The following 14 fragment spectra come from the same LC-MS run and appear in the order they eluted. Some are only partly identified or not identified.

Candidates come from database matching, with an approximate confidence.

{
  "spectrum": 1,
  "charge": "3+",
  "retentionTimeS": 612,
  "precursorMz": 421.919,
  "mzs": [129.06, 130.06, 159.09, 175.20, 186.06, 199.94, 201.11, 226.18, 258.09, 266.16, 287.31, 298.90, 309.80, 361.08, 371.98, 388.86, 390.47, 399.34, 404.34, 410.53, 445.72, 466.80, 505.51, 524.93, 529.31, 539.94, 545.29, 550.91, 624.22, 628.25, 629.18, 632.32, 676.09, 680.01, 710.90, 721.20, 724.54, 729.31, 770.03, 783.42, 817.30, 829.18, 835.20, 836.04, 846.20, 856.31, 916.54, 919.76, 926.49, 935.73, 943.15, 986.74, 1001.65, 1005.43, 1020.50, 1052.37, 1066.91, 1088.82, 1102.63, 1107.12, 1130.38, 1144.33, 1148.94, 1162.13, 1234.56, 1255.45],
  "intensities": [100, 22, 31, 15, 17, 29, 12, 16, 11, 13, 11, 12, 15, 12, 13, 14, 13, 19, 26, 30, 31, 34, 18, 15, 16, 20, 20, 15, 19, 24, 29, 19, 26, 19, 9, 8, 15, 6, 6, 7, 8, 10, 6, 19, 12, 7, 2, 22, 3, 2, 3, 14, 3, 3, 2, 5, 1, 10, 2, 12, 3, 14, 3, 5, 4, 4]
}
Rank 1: unidentified

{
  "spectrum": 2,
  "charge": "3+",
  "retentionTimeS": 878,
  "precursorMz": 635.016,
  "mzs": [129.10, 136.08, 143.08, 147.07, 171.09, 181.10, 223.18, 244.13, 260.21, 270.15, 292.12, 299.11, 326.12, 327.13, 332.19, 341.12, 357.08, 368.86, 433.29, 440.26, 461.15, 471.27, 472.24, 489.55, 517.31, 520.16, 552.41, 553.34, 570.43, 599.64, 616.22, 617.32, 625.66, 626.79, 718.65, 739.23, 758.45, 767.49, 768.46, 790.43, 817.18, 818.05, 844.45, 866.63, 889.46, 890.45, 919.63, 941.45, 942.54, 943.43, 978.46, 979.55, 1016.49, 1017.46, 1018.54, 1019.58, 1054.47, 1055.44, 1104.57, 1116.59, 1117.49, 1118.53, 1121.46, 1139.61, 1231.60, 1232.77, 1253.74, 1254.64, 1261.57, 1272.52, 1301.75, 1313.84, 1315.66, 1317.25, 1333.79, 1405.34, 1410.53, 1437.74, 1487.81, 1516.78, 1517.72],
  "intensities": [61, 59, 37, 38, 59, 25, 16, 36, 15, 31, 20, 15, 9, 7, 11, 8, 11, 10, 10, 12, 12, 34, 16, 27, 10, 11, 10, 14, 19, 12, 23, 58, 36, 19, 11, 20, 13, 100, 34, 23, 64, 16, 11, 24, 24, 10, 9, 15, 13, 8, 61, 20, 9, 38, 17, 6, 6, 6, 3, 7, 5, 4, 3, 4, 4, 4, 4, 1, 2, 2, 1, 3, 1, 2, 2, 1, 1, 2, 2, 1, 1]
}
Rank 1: AVVVGGSTDVKVTQQTGQK as its M+1 isotope - 0.90
Mods: none; Molecular formula: C80H140N24O29; Order not fixed by the main ion series: A1-V2, G6-S7, T13-Q15, G17-Q18
Assigned peaks: 767.49 (y15^2+) | 817.18 (y16^2+) | 129.10 (y1-H2O) | 171.09 (b2) | 147.07 (y1) | 1017.46 (y9) | 143.08 (a2) | 270.15 (b3) | 889.46 (y8) | 866.63 (y17^2+) | 616.22 (y11^2+) | 790.43 (y7) | 739.23 (y14^2+) | 570.43 (b7) | 1018.54 (y9 isotope) | 332.19 (y3) | 890.45 (y8 isotope) | 433.29 (y4) | 1116.59 (y10) | 1117.49 (y10 isotope) | 1231.60 (y11)

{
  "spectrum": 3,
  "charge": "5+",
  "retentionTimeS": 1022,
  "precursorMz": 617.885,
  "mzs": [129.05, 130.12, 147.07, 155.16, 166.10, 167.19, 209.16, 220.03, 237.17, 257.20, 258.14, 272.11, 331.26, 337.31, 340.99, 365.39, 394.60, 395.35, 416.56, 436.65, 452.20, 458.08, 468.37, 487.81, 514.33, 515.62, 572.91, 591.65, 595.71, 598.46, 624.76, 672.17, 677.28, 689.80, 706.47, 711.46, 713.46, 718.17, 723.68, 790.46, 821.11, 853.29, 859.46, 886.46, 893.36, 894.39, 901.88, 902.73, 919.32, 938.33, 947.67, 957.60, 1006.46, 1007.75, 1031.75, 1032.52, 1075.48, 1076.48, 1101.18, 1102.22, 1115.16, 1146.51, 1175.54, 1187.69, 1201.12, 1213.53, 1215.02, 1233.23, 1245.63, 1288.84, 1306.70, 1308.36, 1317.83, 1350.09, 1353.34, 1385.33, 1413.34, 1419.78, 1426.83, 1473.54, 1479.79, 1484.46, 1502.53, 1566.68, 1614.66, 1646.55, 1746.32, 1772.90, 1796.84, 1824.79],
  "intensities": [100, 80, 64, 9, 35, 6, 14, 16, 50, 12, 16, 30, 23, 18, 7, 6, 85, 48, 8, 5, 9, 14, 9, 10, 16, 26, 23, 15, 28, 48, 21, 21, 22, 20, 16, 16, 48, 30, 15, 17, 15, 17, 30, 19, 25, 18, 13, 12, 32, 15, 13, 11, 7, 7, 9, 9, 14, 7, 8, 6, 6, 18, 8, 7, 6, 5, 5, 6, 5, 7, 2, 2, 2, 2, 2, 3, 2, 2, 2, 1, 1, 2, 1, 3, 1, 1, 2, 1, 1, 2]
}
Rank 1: no confident match

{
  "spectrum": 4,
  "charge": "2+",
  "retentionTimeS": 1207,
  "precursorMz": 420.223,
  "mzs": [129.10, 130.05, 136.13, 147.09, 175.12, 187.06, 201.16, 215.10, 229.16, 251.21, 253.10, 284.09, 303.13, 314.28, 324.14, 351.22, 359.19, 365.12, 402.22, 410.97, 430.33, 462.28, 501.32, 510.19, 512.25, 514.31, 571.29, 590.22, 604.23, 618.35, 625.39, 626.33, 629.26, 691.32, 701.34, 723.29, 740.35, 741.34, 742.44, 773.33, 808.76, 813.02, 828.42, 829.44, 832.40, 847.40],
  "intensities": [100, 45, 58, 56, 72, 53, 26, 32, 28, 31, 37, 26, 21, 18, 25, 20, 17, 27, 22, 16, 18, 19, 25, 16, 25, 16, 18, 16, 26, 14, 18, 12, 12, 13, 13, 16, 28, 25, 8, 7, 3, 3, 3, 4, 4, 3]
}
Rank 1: unassigned

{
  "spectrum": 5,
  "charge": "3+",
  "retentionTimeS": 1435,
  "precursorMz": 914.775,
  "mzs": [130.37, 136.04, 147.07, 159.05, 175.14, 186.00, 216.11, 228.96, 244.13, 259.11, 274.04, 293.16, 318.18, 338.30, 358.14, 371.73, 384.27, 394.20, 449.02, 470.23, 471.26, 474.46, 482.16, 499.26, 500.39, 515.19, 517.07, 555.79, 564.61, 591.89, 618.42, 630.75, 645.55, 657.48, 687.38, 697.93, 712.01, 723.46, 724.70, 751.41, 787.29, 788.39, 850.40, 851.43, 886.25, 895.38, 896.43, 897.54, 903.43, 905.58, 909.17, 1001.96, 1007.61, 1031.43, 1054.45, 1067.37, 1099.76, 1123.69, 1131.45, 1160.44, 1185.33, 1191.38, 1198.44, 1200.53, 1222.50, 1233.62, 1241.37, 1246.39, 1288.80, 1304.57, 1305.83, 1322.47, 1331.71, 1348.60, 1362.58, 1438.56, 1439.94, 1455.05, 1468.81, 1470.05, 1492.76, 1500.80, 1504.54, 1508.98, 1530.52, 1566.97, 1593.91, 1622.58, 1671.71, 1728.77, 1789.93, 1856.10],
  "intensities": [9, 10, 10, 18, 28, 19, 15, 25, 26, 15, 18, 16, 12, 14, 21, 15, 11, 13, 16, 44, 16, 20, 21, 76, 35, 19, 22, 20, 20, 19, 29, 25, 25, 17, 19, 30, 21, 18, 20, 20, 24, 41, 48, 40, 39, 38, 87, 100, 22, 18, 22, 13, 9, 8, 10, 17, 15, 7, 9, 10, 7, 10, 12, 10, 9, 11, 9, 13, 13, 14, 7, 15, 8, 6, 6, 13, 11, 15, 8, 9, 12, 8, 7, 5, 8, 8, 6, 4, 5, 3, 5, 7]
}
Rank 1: unknown

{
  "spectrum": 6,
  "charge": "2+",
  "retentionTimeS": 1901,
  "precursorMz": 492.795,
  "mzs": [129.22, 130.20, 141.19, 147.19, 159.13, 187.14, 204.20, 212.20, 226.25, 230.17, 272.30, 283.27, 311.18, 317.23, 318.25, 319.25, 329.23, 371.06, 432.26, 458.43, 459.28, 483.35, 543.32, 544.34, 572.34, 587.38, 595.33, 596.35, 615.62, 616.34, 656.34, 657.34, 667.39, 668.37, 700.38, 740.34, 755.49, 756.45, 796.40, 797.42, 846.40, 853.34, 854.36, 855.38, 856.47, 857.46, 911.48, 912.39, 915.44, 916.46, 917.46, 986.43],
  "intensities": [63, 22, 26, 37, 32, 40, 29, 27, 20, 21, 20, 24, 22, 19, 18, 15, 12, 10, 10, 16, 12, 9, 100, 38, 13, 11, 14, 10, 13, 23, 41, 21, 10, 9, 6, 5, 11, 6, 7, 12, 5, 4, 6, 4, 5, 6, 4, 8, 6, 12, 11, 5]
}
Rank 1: GATVLPAVTR - 0.80
Assigned peaks: 543.32 (y5) | 129.22 (b2) | 656.34 (y6) | 544.34 (y5 isotope) | 212.20 (b3-H2O) | 311.18 (b4-H2O) | 230.17 (b3) | 657.34 (y6 isotope) | 272.30 (y5^2+) | 329.23 (b4) | 755.49 (y7) | 756.45 (y7 isotope) | 856.47 (y8)

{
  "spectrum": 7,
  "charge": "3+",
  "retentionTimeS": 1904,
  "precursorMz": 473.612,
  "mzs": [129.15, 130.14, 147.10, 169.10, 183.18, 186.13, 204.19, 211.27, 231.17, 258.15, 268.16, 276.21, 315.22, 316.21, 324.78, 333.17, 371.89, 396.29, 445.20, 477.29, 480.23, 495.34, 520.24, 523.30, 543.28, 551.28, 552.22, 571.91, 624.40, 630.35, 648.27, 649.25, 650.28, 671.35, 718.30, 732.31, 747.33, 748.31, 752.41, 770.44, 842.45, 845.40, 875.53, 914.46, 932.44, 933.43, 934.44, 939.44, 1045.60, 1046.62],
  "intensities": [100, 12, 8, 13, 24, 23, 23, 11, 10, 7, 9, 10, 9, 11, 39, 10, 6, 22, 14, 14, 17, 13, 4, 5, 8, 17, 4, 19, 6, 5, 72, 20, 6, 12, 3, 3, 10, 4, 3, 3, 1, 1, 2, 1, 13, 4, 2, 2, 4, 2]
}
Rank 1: KFPLGKVPAFEGK as its M+1 isotope - 0.90
Mods: none; Molecular formula: C69H108N16O16; Order not fixed by the main ion series: K1-F2
Assigned peaks: 129.15 (y1-H2O) | 648.27 (y6) | 324.78 (y6^2+) | 204.19 (y2) | 186.13 (y2-H2O) | 649.25 (y6 isotope) | 571.91 (y11^2+) | 480.23 (y4) | 551.28 (y5) | 932.44 (y9) | 671.35 (b6) | 333.17 (y3) | 276.21 (b2) | 747.33 (y7) | 315.22 (y3-H2O) | 543.28 (b5 or b10^2+) | 147.10 (y1) | 258.15 (b2-H2O) | 630.35 (y6-H2O) | 523.30 (y10^2+) | 933.43 (y9 isotope) | 1045.60 (y10) | 552.22 (y5 isotope) | 748.31 (y7 isotope) | 752.41 (b7-H2O) | 770.44 (b7) | 1046.62 (y10 isotope) | 875.53 (y8)

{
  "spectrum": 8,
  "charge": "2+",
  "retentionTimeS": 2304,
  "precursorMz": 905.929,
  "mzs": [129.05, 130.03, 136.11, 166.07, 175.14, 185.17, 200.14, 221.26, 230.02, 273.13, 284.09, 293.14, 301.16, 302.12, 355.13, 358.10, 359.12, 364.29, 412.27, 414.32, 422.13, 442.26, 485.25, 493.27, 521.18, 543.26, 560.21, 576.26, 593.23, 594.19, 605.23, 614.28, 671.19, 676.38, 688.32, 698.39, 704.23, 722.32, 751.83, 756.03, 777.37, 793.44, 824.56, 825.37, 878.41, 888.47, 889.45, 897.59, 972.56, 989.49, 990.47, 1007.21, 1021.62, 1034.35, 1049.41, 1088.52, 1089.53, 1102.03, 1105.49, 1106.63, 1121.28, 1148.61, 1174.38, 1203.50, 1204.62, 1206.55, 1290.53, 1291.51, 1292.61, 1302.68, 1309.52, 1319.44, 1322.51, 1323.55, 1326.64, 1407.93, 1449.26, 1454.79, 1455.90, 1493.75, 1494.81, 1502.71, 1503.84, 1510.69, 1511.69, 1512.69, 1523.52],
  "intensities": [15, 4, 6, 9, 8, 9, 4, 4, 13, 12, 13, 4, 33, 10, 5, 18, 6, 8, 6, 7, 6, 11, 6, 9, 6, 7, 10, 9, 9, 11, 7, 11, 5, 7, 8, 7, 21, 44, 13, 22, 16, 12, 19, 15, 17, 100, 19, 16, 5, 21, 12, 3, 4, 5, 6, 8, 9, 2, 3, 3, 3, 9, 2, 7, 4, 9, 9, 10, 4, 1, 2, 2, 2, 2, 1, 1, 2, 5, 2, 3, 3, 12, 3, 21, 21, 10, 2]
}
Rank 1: YHGYSDVHSYLNSLR - 0.99
Mods: none; Molecular formula: C81H115N23O25; Protein match: Cell division cycle-associated protein 7 isoform X1 (XB5882685.L, A0A8J0U8Q3); Order not fixed by the main ion series: H8-L11, N12-S13
Assigned peaks: 301.16 (b2) | 756.03 (y13^2+) | 1510.69 (y13) | 989.49 (y8) | 1511.69 (y13 isotope) | 824.56 (y14^2+) | 358.10 (b3) | 273.13 (a2) | 990.47 (y8 isotope) | 1290.53 (y11) | 493.27 (a4) | 175.14 (y1) | 1088.52 (y9) | 1203.50 (y10) | 359.12 (b3 isotope) | 521.18 (b4) | 972.56 (y8-NH3) | 1204.62 (y10 isotope) | 1493.75 (y13-NH3) | 1322.51 (b11) | 1323.55 (b11 isotope) | 1523.52 (b13)

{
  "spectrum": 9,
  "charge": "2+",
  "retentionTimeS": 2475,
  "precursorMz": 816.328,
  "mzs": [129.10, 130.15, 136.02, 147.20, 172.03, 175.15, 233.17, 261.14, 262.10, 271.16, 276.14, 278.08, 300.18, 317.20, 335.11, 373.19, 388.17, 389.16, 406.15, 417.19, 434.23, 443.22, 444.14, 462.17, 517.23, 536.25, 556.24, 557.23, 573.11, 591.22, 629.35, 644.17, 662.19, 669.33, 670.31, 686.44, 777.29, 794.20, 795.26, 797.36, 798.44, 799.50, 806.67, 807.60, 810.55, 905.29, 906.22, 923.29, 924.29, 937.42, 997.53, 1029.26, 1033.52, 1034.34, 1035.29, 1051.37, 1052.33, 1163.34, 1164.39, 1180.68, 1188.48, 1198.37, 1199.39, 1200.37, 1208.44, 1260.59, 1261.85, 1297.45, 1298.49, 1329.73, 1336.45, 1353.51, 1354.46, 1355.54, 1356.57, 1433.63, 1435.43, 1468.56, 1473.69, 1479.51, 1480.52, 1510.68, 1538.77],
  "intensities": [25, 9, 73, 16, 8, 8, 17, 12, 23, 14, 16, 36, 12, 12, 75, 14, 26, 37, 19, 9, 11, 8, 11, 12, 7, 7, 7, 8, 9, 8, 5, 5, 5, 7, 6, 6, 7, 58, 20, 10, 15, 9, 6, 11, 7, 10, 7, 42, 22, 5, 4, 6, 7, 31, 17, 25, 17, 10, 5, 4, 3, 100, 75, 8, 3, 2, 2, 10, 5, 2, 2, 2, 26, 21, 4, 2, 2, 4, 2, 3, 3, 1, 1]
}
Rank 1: unassigned

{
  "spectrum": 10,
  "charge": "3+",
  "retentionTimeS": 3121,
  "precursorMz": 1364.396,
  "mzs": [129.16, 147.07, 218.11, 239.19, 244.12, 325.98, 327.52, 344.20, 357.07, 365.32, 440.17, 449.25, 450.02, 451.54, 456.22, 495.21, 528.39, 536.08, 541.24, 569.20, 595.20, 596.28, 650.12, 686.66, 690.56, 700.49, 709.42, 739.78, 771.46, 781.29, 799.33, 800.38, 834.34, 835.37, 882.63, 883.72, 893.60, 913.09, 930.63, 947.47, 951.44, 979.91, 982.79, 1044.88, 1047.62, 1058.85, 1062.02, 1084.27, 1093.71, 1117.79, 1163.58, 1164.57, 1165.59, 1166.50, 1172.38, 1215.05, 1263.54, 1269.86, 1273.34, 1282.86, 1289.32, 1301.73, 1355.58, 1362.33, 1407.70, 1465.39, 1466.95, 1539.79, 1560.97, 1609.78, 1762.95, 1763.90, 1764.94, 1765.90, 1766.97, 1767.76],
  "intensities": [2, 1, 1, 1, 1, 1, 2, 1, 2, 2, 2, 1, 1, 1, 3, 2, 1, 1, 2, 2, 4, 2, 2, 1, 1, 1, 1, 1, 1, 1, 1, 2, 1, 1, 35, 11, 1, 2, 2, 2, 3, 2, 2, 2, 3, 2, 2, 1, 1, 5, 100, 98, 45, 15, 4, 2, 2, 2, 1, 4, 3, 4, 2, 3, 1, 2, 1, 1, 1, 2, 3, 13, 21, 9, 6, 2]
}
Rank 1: TDVQPIPEITKGRISEIM(+15.99)TAAGPPPVPDIPAVPVTPENK - 0.35
Assigned peaks: 1163.58 (b22^2+) | 882.63 (b16^2+) | 1764.94 (b16) | 1765.90 (b16 isotope) | 129.16 (y1-H2O)

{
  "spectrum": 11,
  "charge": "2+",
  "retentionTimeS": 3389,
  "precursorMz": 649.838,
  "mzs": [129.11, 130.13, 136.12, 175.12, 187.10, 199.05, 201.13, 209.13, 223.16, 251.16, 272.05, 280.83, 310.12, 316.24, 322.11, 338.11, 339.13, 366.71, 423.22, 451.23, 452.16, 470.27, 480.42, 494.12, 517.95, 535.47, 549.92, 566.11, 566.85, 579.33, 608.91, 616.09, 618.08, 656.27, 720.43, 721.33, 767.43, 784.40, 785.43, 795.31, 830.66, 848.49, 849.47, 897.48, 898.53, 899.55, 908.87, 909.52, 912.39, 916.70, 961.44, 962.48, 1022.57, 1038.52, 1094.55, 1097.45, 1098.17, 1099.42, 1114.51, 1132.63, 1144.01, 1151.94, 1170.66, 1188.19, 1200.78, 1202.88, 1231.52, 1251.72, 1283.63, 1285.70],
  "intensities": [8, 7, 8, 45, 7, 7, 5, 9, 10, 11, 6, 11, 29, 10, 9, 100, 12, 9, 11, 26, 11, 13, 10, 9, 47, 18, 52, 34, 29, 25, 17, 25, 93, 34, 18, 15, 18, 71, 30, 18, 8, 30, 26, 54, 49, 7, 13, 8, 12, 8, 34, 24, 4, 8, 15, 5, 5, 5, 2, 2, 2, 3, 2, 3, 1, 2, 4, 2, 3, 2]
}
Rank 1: no confident match

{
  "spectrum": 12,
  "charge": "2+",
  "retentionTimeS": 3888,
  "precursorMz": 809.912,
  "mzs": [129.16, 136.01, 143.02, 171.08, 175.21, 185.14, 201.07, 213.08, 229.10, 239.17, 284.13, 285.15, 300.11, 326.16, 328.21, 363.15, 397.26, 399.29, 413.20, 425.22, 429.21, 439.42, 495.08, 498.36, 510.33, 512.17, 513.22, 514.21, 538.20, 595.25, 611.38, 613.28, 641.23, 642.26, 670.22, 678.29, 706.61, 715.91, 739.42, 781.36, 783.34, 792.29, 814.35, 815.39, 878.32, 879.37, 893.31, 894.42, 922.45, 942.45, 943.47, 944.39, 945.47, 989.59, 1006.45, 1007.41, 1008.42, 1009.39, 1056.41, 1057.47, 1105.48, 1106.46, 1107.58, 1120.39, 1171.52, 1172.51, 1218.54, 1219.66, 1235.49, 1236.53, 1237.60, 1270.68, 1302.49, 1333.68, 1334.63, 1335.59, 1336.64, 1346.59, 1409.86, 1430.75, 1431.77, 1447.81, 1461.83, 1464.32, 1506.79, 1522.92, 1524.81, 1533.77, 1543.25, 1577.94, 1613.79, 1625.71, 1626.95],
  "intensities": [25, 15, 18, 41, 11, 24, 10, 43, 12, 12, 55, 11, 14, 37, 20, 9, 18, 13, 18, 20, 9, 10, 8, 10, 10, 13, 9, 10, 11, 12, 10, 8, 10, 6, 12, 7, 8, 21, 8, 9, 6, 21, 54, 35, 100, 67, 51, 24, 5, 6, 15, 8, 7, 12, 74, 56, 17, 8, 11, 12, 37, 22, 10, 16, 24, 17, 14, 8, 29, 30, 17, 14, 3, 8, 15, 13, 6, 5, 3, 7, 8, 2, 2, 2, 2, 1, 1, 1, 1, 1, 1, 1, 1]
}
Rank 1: TSPDLVLTNEWTSR - 0.90
Mods: none; Molecular formula: C70H111N19O25; Order not fixed by the main ion series: T1-S2, E10-W11, T12-S13
Assigned peaks: 1006.45 (y8) | 1007.41 (y8 isotope) | 893.31 (y7) | 171.08 (b2-H2O) | 1105.48 (y9) | 894.42 (y7 isotope) | 1106.46 (y9 isotope) | 792.29 (y6) | 715.91 (y12^2+) | 1218.54 (y10) | 595.25 (b6-H2O) | 175.21 (y1) | 514.21 (b5) | 363.15 (y3) | 1219.66 (y10 isotope) | 1333.68 (y11) | 613.28 (b6) | 678.29 (y5) | 1430.75 (y12)

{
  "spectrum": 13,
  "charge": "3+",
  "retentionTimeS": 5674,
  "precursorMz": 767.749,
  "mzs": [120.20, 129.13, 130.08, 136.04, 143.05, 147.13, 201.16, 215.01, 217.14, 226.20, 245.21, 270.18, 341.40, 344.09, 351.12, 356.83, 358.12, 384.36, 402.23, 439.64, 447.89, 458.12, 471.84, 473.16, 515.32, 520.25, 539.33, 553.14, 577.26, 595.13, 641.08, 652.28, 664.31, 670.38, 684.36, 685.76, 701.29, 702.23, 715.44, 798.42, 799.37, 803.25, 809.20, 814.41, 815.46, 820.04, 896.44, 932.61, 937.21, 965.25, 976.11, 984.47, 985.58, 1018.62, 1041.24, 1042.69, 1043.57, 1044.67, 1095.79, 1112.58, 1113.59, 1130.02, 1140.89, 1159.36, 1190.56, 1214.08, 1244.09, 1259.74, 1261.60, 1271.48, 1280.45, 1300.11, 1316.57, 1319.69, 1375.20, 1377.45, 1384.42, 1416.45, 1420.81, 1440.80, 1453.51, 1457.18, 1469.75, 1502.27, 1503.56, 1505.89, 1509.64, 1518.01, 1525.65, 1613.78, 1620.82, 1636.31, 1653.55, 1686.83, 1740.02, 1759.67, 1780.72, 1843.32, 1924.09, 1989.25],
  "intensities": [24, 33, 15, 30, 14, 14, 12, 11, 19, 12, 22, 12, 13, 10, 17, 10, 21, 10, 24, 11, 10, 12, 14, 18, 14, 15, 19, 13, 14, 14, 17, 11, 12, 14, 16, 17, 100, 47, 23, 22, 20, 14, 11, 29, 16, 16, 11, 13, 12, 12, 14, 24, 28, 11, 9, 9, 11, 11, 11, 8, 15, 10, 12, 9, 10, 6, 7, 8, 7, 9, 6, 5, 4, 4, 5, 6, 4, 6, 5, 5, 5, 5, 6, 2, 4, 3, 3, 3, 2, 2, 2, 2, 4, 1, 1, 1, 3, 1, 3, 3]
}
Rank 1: LKDVTLQPFFQGLLPMDNPK - 0.99
Mods: none; Molecular formula: C107H169N25O29S; Protein match: Pre-mRNA-splicing factor CWC22 homolog (cwc22, Q52KN9); Order not fixed by the main ion series: L1-L6, P8-F9, G12-L13, P15-M16, N18-P19
Assigned peaks: 701.29 (y6) | 702.23 (y6 isotope) | 129.13 (y1-H2O) | 814.41 (y7) | 984.47 (y9) | 798.42 (b7) | 358.12 (y3) | 539.33 (b5-H2O) | 473.16 (y4) | 351.12 (y6^2+) | 815.46 (y7 isotope) | 684.36 (y6-NH3) | 670.38 (b6) | 147.13 (y1) | 595.13 (b10^2+) | 226.20 (y2-H2O) | 652.28 (b6-H2O) | 1042.69 (b9) | 1112.58 (y10) | 1259.74 (y11) | 1469.75 (b13-H2O) | 1613.78 (y14-H2O)

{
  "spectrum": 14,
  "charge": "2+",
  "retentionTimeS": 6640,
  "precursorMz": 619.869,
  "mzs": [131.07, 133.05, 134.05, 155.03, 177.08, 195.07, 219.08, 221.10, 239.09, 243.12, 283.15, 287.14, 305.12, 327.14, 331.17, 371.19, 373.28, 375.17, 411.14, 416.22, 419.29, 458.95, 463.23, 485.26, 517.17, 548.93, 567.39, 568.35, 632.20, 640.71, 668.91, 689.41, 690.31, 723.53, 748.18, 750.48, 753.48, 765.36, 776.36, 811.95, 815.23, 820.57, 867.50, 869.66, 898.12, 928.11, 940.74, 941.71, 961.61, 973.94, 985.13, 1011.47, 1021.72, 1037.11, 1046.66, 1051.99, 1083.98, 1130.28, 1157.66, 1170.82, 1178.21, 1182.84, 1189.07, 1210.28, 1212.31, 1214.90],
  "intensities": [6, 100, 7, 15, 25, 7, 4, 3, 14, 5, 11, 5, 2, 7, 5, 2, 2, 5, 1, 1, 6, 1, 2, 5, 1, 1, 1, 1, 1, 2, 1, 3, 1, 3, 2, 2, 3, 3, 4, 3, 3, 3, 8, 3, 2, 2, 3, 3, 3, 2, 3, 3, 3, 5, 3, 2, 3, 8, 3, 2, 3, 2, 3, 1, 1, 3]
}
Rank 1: unassigned

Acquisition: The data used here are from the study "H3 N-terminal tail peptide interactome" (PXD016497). This sample is of Xenopus laevis origin. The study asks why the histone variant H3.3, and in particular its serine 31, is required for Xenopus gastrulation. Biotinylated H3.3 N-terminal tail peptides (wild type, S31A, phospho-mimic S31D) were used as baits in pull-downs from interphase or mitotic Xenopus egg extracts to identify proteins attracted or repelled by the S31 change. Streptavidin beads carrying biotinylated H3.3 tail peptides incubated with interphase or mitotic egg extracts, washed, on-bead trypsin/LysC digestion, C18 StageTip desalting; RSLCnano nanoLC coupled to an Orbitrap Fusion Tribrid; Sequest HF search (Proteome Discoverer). The sample: material: egg extract; extract: biotinylated H3.3 N-terminal tail peptide pull-down, streptavidin beads. The enzyme used for digestion was trypsin. MS/MS fragmentation: HCD. Fragment masses are of low resolution, good to about 0.5 m/z.